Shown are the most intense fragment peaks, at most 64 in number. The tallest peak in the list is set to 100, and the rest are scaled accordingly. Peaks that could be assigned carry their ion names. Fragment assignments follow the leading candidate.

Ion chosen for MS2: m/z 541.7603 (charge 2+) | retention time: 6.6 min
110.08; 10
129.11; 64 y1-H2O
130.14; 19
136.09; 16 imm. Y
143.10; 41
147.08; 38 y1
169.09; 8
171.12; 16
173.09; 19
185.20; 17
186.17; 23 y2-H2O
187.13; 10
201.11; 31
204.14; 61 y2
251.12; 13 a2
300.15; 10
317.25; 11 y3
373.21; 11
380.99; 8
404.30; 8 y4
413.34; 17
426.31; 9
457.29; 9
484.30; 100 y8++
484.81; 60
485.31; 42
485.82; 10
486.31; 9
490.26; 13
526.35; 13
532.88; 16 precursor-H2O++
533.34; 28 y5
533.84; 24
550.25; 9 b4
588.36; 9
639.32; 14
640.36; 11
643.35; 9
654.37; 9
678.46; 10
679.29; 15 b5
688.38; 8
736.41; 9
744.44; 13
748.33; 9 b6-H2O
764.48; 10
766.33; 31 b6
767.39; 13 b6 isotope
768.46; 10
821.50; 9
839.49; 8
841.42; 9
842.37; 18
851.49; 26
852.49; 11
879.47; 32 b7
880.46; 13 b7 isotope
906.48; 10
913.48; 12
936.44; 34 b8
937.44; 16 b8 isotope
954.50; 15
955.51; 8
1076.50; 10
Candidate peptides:
1. DYRDESLGK (confidence 99%)
Modifications: none
Molecular formula: C45H71N13O18
Theoretical neutral mass: 1081.5040 Da
Intensity explained: 46%
Protein: DUF5343 domain-containing protein (Nmar_0614, A9A381)
Residues: 71-79
Taxon: Nitrosopumilus maritimus
Order not shown by the fragments: Y2-D4

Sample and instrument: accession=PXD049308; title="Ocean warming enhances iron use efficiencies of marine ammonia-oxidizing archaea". The sample was obtained from Nitrosopumilus maritimus SCM1. Sample details: strain: SCM1; material: whole cells; medium: trace metal clean medium with 1 mM ammonia. Proteins were cut into peptides with trypsin. MS used: Orbitrap Fusion. Low-resolution MS/MS; allow 0.5 m/z on fragment masses.